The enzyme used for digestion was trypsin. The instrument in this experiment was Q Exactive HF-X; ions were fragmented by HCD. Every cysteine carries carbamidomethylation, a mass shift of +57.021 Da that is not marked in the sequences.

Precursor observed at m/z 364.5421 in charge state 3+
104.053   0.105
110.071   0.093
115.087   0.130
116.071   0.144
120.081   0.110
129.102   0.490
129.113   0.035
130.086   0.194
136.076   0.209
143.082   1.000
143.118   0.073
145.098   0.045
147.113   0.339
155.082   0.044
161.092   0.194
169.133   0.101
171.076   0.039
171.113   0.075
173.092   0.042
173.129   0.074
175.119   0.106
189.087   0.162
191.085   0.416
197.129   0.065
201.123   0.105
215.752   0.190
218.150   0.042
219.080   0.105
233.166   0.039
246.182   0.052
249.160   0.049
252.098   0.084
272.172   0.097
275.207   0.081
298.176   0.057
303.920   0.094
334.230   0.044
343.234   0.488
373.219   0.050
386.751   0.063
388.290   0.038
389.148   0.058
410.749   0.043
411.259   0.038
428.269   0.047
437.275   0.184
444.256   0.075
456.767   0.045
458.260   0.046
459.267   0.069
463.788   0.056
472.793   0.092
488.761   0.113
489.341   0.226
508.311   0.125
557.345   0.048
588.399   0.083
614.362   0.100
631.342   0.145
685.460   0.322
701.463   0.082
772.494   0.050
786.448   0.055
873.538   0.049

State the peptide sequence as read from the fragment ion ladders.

At charge 3+, a precursor m/z of 364.5421 gives a neutral mass of 1090.604 Da.

y-ion ladder, read starting at the C-terminus, from H2O plus a proton (19.018):
y1 147.113: +128.095 = K
y2 275.207: +128.094 = K
y3 388.290: +113.083 = L/I
y4 489.341: +101.051 = T
y5 588.399: +99.058 = V
y6 685.460: +97.061 = P
y8 873.538: +188.078 = a gap that could be G + M, or S + T
Gap between the last y ion and the whole peptide (MH+): 218.07 = a gap that could be A + M(+15.99), or M + S

Sequence with mass gaps: [218.07][188.078]PVTLKK. Any L could be I.

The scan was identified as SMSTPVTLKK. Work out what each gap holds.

SM weighs 218.073, for the gap of 218.07.
ST weighs 188.080, for the gap of 188.078.
The peptide's calculated mass is 1090.606 Da.

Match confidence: 0.98
Explained peaks: imm M 104.053 | y1-18 129.102 | y1-17 130.086 | y1 147.113 | a2 191.085 | b2 219.080 | y2 275.207 | internal TPV 298.176 | y6-18^2 334.230 | y6^2 343.234 | y3 388.290 | b4-18 389.148 | internal PVTL 411.259 | y8-18^2 428.269 | y8^2 437.275 | y4 489.341 | y5 588.399 | y6 685.460 | y8 873.538